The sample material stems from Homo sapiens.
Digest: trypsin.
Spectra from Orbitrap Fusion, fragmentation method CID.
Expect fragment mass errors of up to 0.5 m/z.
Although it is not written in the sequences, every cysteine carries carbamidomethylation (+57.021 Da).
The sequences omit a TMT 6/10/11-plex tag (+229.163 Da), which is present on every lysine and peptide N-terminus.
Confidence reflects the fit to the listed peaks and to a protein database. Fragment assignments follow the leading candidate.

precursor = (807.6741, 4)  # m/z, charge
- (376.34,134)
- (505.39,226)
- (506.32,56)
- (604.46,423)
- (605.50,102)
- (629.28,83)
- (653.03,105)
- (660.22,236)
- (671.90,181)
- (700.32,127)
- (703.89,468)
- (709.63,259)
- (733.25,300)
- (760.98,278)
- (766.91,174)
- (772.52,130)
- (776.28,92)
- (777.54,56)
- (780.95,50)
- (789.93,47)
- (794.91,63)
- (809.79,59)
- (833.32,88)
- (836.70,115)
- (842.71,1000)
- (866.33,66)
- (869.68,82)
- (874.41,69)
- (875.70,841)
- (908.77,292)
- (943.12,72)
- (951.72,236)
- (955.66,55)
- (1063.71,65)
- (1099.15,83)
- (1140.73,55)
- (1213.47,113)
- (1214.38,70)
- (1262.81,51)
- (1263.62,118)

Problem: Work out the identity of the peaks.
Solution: 376.34 is y1, 505.39 is y2, 506.32 is y2 isotope, 604.46 is y3, 605.50 is y3 isotope, 629.28 is b14³⁺, 653.03 is b15³⁺, 660.22 is b9²⁺, 671.90 is b16³⁺, 709.63 is b17³⁺, 733.25 is b18³⁺, 766.91 is b19³⁺, 809.79 is b20³⁺, 842.71 is y21³⁺ or b21³⁺, 869.68 is y14-H2O²⁺ or b22-H2O³⁺, 874.41 is b13²⁺, 875.70 is b22³⁺, 908.77 is b23³⁺, 943.12 is b14²⁺, 951.72 is b24³⁺, 955.66 is y16²⁺, 1063.71 is b17²⁺, 1099.15 is b18²⁺, 1140.73 is b19-H2O²⁺

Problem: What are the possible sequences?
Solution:
  MRGETTLWNPGCDHAGIATQVVVEK (high)